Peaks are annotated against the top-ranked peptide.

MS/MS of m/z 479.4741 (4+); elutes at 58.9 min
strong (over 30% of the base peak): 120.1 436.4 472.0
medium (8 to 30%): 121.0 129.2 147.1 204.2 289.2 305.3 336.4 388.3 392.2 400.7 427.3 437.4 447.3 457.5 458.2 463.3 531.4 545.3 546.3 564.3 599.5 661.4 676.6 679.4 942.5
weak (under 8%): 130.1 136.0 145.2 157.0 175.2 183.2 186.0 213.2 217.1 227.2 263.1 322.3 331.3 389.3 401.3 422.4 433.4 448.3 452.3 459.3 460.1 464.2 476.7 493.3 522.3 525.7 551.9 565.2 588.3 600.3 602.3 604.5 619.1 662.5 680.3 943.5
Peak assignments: 147.1 y1; 204.2 y2; 305.3 y3; 392.2 y4; 463.3 y5; 564.3 y6; 679.4 y7; 322.3 b2; 336.4 b5²⁺; 400.7 b6²⁺; 436.4 b7²⁺; 942.5 b8; 472.0 b8²⁺; 545.3 b9²⁺; 619.1 b10²⁺; 676.6 b11²⁺; 129.2 y1-H2O; 661.4 y7-H2O; 120.1 imm. F; 464.2 y5+i; 565.2 y6+i; 662.5 y7-H2O+i; 943.5 b8+i
Call: [Formyl]-HRHPDEAAFFDTASTGK, probability 0.80
Precursor neutral mass: 1913.867 Da

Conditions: This one is from Homo sapiens. Sample conditions: material: neuron-derived exosomes from blood plasma; clinical group: Parkinson disease; extract: L1CAM immunocapture, S-trap tryptic digest. The enzyme used for digestion was trypsin. Instrument: Orbitrap Fusion (fragmentation by HCD). Fragments were measured at unit resolution, so match them within 0.5 m/z.